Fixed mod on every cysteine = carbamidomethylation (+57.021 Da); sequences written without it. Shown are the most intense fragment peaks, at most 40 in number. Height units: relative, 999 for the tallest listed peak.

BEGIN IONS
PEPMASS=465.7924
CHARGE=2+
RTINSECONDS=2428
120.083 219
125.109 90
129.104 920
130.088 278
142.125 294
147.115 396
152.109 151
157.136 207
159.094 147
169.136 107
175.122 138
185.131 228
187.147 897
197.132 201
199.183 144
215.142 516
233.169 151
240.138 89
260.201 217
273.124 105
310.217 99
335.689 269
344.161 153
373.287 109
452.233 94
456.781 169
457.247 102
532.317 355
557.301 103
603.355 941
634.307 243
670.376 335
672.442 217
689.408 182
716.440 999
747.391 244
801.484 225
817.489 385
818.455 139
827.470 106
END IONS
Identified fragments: {"147.115": "y1 +K", "260.201": "y2 +L", "532.317": "y5 +SNA", "603.355": "y6 +A", "716.440": "y7 +I", "817.489": "y8 +T", "215.142": "b2 +LT", "129.104": "y1-H2O", "130.088": "y1-NH3", "197.132": "b2-H2O", "310.217": "b3-H2O", "187.147": "a2", "456.781": "prec-H2O 2+", "157.136": "internal-IA-CO", "185.131": "internal-IA", "273.124": "internal-ASN", "344.161": "internal-ASNA"}
Best hit: LTIASNALK [firm, 99%]
Modifications: none
Molecular formula: C41H75N11O13
Monoisotopic mass: 929.5546 Da
Precursor mass error: +16.8 ppm
Share of listed intensity explained: 64%
Bond coverage: 6 of 8
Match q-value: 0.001
Neutral mass: 929.570 Da
Probable second peptide in the scan: KEIADILK (2+, m/z 465.29): y3 373.287, b5 557.301, y6 672.442, y7 801.484

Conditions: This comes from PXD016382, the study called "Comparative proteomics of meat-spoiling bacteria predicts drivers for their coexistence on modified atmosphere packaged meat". Recorded for this sample: material: bacterial cells; medium: meat simulation medium; time: exponential growth phase. The peptides come from proteins digested with trypsin. Which instrument and fragmentation? Q Exactive HF-X and HCD.